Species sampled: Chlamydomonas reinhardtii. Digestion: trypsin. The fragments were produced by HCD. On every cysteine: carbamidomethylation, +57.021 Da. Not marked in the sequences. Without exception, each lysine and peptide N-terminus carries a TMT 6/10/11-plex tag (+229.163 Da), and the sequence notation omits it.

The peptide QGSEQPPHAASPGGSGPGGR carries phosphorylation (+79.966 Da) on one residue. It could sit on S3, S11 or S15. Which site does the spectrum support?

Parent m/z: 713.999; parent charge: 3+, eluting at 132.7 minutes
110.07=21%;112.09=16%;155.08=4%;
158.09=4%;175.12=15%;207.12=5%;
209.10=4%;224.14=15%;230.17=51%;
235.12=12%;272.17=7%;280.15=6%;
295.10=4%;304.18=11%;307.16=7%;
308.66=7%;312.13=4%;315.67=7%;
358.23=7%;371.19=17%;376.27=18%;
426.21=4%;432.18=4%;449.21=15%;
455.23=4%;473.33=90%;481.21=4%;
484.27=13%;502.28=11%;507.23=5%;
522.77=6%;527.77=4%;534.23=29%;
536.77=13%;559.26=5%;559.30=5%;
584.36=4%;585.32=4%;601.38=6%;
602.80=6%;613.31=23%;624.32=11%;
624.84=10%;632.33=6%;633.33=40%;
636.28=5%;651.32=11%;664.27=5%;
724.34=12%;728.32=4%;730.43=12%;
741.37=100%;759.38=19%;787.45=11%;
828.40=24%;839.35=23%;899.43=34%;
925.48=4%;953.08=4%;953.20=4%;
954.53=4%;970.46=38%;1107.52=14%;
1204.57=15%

ion(s): y10 at 828.40, y11 at 899.43 and y12 at 970.46 | fits: S3 | does not fit: S11. It is S3, and not S15, that fits y10 at 828.40, y11 at 899.43 and y12 at 970.46. site: S3 | peptide: QGS(ph)EQPPHAASPGGSGPGGR.

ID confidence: very high, 99%
Fragment annotation: 175.12 (y1), 741.37 (y9), 371.19 (y9++), 828.40 (y10), 899.43 (y11), 970.46 (y12), 1107.52 (y13), 1204.57 (y14), 602.80 (y14++), 651.32 (y15++), 358.23 (b1), 839.35 (b5), 158.09 (y1-NH3), 426.21 (y5-NH3), 724.34 (y9-NH3), 484.27 (b3-H3PO4), 613.31 (b4-H3PO4), 536.77 (b8-H3PO4++), 155.08 (int PG), 207.12 (int PH-CO), 209.10 (int HA), 235.12 (int PH), 110.07 (immonium H), 112.09 (immonium R-NH3), 230.17 (intact tag)